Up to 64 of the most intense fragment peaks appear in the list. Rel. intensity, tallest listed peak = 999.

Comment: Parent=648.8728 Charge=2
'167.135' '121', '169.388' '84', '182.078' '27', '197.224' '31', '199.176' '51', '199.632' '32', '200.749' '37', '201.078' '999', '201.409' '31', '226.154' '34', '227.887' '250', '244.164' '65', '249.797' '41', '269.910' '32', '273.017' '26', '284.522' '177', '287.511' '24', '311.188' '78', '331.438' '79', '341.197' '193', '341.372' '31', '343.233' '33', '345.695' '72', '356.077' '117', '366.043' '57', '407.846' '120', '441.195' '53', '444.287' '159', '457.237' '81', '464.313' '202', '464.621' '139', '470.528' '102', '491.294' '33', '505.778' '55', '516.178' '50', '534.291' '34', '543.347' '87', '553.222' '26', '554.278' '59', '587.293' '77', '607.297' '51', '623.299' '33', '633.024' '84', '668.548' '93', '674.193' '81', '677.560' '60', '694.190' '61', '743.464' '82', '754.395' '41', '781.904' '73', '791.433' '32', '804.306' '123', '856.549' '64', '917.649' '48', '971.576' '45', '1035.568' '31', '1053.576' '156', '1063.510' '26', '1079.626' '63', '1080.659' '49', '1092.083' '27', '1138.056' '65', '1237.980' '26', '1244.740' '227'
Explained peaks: 226.154 (y2-H2O) | 244.164 (y2) | 343.233 (y3) | 441.195 (b4) | 543.347 (y5) | 554.278 (b5) | 623.299 (b6-H2O) | 743.464 (y7) | 754.395 (b7) | 856.549 (y8) | 971.576 (y9) | 1035.568 (b10-H2O) | 1053.576 (b10)
First choice: N(deam)PLDLSLSLVPK
Certainty: very likely, 85%
PTMs: deamidation on N1
Elemental formula: C59H101N13O19
Theoretical neutral mass: 1295.7337 Da
Precursor mass error: -2.0 ppm
Matched intensity: 14%
Bonds covered: 6 of 11
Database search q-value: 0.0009

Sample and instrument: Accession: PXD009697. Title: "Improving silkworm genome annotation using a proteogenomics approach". Source species: Bombyx mori. The peptides come from proteins digested with trypsin. Analysis was carried out on LTQ Orbitrap.